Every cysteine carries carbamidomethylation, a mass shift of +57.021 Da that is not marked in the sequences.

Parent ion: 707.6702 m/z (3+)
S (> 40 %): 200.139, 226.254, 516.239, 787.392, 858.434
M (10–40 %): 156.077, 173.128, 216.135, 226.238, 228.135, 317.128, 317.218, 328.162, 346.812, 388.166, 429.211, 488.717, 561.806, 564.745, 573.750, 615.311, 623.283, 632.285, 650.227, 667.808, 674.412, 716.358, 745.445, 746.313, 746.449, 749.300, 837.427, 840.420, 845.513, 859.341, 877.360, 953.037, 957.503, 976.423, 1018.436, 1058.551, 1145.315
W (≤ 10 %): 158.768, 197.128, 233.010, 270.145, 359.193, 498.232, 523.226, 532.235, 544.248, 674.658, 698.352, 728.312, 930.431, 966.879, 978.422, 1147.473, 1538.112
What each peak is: 858.434 y9, 200.139 a2, 787.392 y8, 516.239 y5, 228.135 b2, 716.358 y7, 615.311 y6, 156.077 y1, 429.211 y4, 877.360 b8, 976.423 b9, 840.420 y9-H2O, 957.503 y10, 1058.551 y11, 328.162 y3, 746.313 b7, 388.166 b3, 859.341 b8-H2O, 317.128 CGV internal, 1147.473 b11-NH3, 728.312 b7-H2O, 698.352 y7-H2O, 359.193 STVA internal, 498.232 y5-H2O
Sequence: NICGVDSMVSTVAATVSTTAH 99%
Modified residues: only the fixed ones
Chemical formula: C86H145N25O33S2
Mass error: +0.5 ppm
Bond coverage: 15 of 20
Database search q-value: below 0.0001
Precursor neutral mass: 2119.989 Da
Order not shown by the fragments: N1-I2, G4-S7, T19-A20

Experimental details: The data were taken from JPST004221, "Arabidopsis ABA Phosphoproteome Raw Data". The sample was prepared from Arabidopsis thaliana. Sample conditions: strain: Col-0; genotype: wild type; material: root; treatment: abscisic acid (ABA); dose: 50 µM; time: 0 min; extract: phosphopeptide enrichment (HAMMOC). For digestion, trypsin was used. These are HCD spectra acquired on Q Exactive.